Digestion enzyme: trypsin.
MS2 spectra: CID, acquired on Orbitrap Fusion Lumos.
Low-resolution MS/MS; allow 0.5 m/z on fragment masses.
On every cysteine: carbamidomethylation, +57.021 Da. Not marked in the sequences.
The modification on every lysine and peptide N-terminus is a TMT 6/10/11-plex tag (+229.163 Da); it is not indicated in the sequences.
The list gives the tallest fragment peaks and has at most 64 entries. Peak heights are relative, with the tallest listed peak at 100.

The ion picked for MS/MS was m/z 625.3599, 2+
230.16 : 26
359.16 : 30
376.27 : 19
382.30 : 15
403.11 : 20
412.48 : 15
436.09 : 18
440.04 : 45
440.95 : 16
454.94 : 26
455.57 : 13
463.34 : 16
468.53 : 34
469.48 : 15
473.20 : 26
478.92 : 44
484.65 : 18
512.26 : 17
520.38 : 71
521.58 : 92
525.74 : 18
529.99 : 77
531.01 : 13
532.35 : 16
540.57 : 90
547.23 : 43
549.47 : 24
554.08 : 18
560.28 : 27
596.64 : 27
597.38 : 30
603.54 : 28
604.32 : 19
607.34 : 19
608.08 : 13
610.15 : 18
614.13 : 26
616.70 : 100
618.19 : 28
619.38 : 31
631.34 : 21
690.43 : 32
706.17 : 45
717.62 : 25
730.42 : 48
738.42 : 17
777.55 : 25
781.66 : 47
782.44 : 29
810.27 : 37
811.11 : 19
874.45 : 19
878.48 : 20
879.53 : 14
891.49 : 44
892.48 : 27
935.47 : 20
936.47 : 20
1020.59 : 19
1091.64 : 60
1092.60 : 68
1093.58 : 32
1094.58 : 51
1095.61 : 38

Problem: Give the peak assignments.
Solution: [(359.16, "b1"), (376.27, "y1"), (463.34, "y2"), (473.20, "b2"), (520.38, "y3"), (532.35, "a3"), (560.28, "b3"), (616.70, "precursor-H2O^2"), (619.38, "y4"), (631.34, "b4"), (690.43, "y5"), (730.42, "b5"), (777.55, "y6"), (874.45, "b7"), (891.49, "y7"), (892.48, "y7 isotope")]

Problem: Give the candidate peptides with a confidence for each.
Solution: ENSAVGSK - 99%

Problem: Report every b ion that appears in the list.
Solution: b1, b2, b3, b4, b5 and b7.

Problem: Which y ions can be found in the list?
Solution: y1, y2, y3, y4, y5, y6 and y7.

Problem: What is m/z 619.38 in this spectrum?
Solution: m/z: 619.38 | Ion: y4 | Description: the last 4 residues (VGSK), charge 1+